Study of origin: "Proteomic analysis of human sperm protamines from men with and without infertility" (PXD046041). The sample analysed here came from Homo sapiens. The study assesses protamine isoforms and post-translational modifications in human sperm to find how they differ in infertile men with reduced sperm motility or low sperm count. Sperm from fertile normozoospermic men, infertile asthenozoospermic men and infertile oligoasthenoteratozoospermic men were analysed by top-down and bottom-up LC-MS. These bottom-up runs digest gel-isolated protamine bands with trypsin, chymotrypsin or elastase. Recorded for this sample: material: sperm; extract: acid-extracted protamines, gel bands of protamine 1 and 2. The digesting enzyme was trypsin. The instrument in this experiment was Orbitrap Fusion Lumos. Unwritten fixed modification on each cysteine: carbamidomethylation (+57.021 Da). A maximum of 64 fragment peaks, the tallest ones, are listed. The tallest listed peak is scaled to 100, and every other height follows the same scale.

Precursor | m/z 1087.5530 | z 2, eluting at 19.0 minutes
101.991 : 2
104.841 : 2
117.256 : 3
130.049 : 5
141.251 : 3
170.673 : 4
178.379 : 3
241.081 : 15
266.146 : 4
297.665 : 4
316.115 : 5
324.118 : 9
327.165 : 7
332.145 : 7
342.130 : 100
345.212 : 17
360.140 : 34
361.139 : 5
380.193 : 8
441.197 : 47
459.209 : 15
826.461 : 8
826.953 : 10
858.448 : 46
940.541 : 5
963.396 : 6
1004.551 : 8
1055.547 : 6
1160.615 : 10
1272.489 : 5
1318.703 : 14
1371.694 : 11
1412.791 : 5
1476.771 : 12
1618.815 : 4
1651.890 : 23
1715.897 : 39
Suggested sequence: (ac)-SETVPAASASAGVAAM(ox)EKLPTK [highly likely]
Modifications: acetylation on the N-terminus and oxidation on M16 | Elemental formula: C92H156N24O34S | Calculated monoisotopic mass: 2173.0936 Da | Bond coverage: 8 of 21 | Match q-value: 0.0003 | Protein's organism: Homo sapiens | Neutral mass: 2173.091 Da
Peaks accounted for: [(345.212, "y3+"), (1004.551, "y9+"), (1160.615, "y11+"), (1318.703, "y13+"), (1476.771, "y15+"), (1715.897, "y18+"), (858.448, "y18++"), (130.049, "b1+"), (360.140, "b3+"), (459.209, "b4+"), (940.541, "y9-CH4SO+"), (1651.890, "y18-CH4SO+"), (241.081, "b2-H2O+"), (342.130, "b3-H2O+"), (441.197, "b4-H2O+"), (332.145, "a3+"), (1055.547, "p-CH4SO++"), (327.165, "internal PAAS")]